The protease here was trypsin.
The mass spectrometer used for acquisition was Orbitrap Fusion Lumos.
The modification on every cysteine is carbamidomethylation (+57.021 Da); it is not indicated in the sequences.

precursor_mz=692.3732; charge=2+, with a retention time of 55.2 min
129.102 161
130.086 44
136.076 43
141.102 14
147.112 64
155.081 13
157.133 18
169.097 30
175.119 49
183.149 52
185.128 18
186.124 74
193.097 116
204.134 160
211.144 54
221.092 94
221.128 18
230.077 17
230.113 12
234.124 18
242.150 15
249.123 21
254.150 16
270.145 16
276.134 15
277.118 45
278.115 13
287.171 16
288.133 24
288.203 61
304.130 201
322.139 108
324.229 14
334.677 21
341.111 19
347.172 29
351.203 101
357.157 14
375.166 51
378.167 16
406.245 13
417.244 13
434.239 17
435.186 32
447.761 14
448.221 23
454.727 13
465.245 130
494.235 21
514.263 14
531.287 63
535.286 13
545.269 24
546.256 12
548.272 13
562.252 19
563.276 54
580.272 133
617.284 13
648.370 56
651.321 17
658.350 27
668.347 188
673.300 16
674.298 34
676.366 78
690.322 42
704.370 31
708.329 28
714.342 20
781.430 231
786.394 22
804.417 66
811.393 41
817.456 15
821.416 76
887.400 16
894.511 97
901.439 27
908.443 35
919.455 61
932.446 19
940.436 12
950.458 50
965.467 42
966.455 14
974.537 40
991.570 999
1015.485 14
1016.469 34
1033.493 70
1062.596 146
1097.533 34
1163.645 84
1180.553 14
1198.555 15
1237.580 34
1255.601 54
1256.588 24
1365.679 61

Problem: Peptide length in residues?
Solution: Length: 12 residues.

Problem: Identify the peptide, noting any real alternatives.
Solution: {"GYTAPIIHNEIR": "99%"}

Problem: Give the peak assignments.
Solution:
m/z 991.57: y8
m/z 781.43: y6
m/z 304.13: b3-18
m/z 668.35: y5
m/z 1062.60: y9
m/z 193.10: a2
m/z 322.14: b3
m/z 894.51: y7
m/z 221.09: b2
m/z 1163.65: y10
m/z 531.29: y4
m/z 288.20: y2
m/z 211.14: PI internal
m/z 183.15: PI-28 internal
m/z 375.17: b4-18
m/z 175.12: y1
m/z 136.08: Imm-Y
m/z 974.54: y8-17
m/z 704.37: PIIHNE internal
m/z 169.10: AP internal
m/z 494.24: IHNE internal
m/z 651.32: y5-17
m/z 270.15: TAP internal
m/z 141.10: AP-28 internal
m/z 514.26: y4-17
m/z 447.76: y7^2
m/z 324.23: PII internal
m/z 417.24: y3
Likely co-fragmented peptide: KGTFEIQDNFGK [z=2] - y1 147.11, b2 186.12, y2 204.13, b3 287.17, y3 351.20, b4 434.24, y4 465.25, y5 580.27, b6 676.37, y6 708.33, y7 821.42, b8 919.46, y8 950.46, b9 1033.49, b10 1180.55, b11 1237.58, y11 1255.60